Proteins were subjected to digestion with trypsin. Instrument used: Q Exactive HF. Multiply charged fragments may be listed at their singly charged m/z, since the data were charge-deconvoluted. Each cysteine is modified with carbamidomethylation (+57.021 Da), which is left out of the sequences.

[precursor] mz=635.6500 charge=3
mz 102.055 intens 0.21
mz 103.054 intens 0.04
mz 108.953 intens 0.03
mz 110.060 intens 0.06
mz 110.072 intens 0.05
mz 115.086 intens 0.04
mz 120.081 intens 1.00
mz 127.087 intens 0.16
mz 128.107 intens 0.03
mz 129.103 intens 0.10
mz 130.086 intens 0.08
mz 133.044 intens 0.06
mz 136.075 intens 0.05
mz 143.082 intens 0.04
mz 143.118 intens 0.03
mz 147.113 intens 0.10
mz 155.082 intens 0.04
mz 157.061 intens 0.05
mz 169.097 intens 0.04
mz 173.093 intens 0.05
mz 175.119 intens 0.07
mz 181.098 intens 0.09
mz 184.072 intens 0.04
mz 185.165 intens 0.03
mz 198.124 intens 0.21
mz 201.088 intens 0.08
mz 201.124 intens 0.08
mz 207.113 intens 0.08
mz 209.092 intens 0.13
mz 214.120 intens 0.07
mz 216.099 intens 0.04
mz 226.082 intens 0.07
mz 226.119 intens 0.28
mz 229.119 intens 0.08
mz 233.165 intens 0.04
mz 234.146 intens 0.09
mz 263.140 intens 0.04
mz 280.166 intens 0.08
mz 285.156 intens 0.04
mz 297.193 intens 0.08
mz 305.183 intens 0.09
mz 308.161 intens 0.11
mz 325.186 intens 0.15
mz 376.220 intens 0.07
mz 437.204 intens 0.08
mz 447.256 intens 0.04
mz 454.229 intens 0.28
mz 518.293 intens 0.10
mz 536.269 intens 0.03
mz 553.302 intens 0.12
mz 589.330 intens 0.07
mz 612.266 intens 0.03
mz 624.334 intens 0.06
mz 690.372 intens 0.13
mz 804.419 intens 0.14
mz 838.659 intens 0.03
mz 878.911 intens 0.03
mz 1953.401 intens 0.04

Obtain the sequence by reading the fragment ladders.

At charge 3+, a precursor m/z of 635.6500 gives a neutral mass of 1903.928 Da.

y ions read from the C-terminal end; the starting point is water plus a proton (19.018):
y1 147.113: +128.095 = K
y2 234.146: +87.033 = S
y3 305.183: +71.037 = A
y4 376.220: +71.037 = A
y5 447.256: +71.036 = A
y6 518.293: +71.037 = A
y7 589.330: +71.037 = A
y8 690.372: +101.042 = T
y9 804.419: +114.047 = N
End of the y ladder to MH+: 1100.52 = an unread stretch

b ladder, read from the N-terminal end, beginning with a proton (1.007):
b ion 155.082: +154.075 = a mass that would fit G + P
b ion 226.119: +71.037 = A
b ion 325.186: +99.067 = V
b ion 454.229: +129.043 = E
b ion 553.302: +99.073 = V
b ion 624.334: +71.032 = A

b 624.334 plus y 804.419 differs from the neutral mass plus two protons by 477.19 = an unread stretch

Combined: (154.075 Da)AVEVA(477.19 Da)NTAAAAASK. These steps give only the mass of each gap.

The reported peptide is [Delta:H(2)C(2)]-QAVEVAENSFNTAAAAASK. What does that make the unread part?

Gap 154.075 -> [Delta:H(2)C(2)]-Q (154.074)
Gap 477.19 -> ENSF (477.186)
Total: 1903.928 Da calculated, 1903.928 Da from the precursor.

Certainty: very likely, 90%
Peak assignments: 147.113 = y1, 234.146 = y2, 305.183 = y3, 376.220 = y4, 447.256 = y5, 518.293 = y6, 589.330 = y7, 690.372 = y8, 804.419 = y9, 155.082 = b1, 226.119 = b2, 325.186 = b3, 454.229 = b4, 553.302 = b5, 624.334 = b6, 129.103 = y1-H2O, 130.086 = y1-NH3, 209.092 = b2-NH3, 308.161 = b3-NH3, 437.204 = b4-NH3, 536.269 = b5-NH3, 127.087 = a1, 198.124 = a2, 297.193 = a3, 115.086 = AA-CO internal, 143.082 = AA internal, 173.093 = TA internal, 201.088 = AE internal, 201.124 = VE-CO internal, 214.120 = AAA internal, 216.099 = NT internal, 229.119 = VE internal, 285.156 = AAAA internal, 102.055 = Imm-E, 120.081 = Imm-F